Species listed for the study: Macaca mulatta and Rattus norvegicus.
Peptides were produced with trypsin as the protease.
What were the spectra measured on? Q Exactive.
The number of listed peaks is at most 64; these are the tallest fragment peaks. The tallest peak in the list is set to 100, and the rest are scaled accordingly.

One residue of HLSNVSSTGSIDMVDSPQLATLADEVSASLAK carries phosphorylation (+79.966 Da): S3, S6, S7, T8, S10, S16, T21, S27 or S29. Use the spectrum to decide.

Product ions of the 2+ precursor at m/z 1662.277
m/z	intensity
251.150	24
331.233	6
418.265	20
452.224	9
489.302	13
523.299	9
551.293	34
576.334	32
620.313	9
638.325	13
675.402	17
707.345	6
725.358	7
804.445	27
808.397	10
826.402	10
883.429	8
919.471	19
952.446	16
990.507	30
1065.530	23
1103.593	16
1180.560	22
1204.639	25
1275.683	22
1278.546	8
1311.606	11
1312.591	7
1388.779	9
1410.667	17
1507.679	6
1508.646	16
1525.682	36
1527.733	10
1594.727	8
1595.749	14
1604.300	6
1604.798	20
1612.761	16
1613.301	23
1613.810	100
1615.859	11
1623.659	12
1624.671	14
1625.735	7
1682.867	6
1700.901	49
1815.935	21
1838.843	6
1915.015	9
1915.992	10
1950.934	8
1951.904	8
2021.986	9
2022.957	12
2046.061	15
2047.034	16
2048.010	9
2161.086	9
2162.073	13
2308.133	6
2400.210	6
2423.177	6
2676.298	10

Ion(s) b8 at 826.402 and b9 at 883.429: match for S10, no match for T8. S10, not S7, is consistent with b7 at 725.358, b8 at 826.402 and b9 at 883.429. ion(s): b6 at 638.325, b8 at 826.402 and b9 at 883.429 | fits: S10 | does not fit: S6. The site is S10: HLSNVSSTGS(ph)IDMVDSPQLATLADEVSASLAK.

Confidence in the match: high
Ion assignments: y3 = 331.233 | y4 = 418.265 | y5 = 489.302 | y6 = 576.334 | y7 = 675.402 | y8 = 804.445 | y9 = 919.471 | y10 = 990.507 | y11 = 1103.593 | y12 = 1204.639 | y13 = 1275.683 | y17 = 1700.901 | y18 = 1815.935 | y19 = 1915.015 | y21 = 2161.086 | b2 = 251.150 | b4 = 452.224 | b5 = 551.293 | b6 = 638.325 | b7 = 725.358 | b8 = 826.402 | b9 = 883.429 | b12 = 1278.546 | b14 = 1508.646 | b15 = 1623.659 | y24-H3PO4 = 2400.210 | b6-H2O = 620.313 | b7-H2O = 707.345 | b8-H2O = 808.397 | b10-H3PO4 = 952.446 | b11-H3PO4 = 1065.530 | b12-H3PO4 = 1180.560 | b13-H3PO4 = 1311.606 | b14-H3PO4 = 1410.667 | b15-H3PO4 = 1525.682 | b19-H3PO4 = 1950.934 | a5 = 523.299 | prec-H3PO4²⁺ = 1613.301 | b15 isotope = 1624.671 | y21 isotope = 2162.073